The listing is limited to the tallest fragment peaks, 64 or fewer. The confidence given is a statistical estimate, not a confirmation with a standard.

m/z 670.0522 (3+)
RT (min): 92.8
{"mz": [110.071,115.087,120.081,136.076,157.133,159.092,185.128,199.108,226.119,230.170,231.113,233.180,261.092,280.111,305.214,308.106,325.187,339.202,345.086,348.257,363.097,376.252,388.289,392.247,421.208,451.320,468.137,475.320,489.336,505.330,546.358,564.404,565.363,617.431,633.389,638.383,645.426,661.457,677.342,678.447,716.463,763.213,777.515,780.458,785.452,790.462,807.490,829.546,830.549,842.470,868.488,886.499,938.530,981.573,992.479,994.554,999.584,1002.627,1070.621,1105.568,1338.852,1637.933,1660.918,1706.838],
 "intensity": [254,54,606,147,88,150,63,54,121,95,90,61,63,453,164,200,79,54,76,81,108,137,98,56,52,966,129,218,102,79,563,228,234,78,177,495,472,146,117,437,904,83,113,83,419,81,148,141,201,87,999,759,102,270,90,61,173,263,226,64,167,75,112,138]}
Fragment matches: 451.320 = y1, 564.404 = y2, 678.447 = y3, 807.490 = y4, 938.530 = y5, 475.320 = b2, 638.383 = b3, 785.452 = b4, 886.499 = b5, 999.584 = b6, 1070.621 = b7, 790.462 = y4-NH3, 868.488 = b5-H2O, 981.573 = b6-H2O, 157.133 = LA-CO internal, 185.128 = LA internal, 261.092 = ME internal, 120.081 = immonium F, 136.076 = immonium Y, 305.214 = tag ion
Likeliest peptide: [TMTpro]-GIYFTLAMENIK[TMTpro]
Match probability: 0.99
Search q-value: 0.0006
Measured neutral mass: 2007.135 Da
Residues the ladder does not order: G1-I2

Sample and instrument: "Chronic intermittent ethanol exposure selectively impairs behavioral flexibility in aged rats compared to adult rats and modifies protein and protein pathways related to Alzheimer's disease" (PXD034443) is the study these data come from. The biological material was derived from Rattus norvegicus. Experimental condition: material: hippocampus; time: aged (70 weeks old at start); tmt mix: ethanol gavage and water gavage rats; fraction: 18. Digest: trypsin. The experiment used Q Exactive HF as its mass spectrometer.